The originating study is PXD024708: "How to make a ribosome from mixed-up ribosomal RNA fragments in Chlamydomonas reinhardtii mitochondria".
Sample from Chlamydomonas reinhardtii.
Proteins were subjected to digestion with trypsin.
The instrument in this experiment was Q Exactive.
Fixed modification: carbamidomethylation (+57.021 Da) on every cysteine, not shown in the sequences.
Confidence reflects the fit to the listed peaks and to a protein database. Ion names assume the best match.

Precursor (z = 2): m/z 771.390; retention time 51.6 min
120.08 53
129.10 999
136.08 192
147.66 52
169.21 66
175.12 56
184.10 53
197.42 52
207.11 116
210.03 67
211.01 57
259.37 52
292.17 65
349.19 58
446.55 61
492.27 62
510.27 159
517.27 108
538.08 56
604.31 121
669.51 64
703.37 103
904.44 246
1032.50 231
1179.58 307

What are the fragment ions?
175.12 -> y1 +R; 349.19 -> y3 +SS; 517.27 -> y5 +PA; 604.31 -> y6 +S; 703.37 -> y7 +V; 904.44 -> y9 +SN; 1032.50 -> y10 +Q; 1179.58 -> y11 +F; 510.27 -> b4; 492.27 -> b4-H2O; 207.11 -> a2; 292.17 -> internal YK; 120.08 -> Imm-F; 136.08 -> Imm-Y

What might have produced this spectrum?
1. AYKFQSNVSPASSR - 0.99